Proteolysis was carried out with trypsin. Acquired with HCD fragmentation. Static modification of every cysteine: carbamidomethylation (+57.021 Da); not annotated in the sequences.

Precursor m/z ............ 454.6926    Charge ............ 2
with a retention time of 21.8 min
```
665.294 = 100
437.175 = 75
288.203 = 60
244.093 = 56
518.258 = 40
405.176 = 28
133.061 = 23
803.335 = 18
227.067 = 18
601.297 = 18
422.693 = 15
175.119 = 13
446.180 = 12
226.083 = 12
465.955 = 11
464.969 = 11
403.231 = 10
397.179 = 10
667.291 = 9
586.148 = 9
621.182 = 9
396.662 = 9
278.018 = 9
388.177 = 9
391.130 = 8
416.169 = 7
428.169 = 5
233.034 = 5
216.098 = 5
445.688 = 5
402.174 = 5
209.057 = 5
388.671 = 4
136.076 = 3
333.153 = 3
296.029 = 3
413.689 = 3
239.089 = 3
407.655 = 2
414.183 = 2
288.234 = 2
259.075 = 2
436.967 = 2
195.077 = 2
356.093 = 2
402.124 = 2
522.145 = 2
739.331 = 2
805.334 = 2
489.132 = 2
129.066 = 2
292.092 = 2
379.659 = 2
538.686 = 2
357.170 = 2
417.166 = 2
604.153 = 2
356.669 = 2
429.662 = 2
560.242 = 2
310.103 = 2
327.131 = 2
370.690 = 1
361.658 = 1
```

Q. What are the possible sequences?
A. {"DQM[Oxidation]DDLR": "near certain"}

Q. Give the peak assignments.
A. {"665.294": "y5", "288.203": "y2", "244.093": "b2", "518.258": "y4", "227.067": "b2-NH3", "601.297": "y5-CH4SO", "422.693": "p-CH4SO++", "175.119": "y1", "446.180": "p-NH3++", "226.083": "b2-H2O", "403.231": "y3", "397.179": "y6++", "621.182": "b5", "388.177": "y6-H2O++", "391.130": "b3", "216.098": "a2", "445.688": "p-H2O++", "388.671": "y6-NH3++", "333.153": "y5++", "489.132": "b4-NH3", "604.153": "b5-NH3", "327.131": "b3-CH4SO"}

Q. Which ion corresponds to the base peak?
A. m/z 665.294 is assigned as y5, that is, the last 5 residues (MDDLR), charge 1+.

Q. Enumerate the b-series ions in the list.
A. b2, b3 and b5.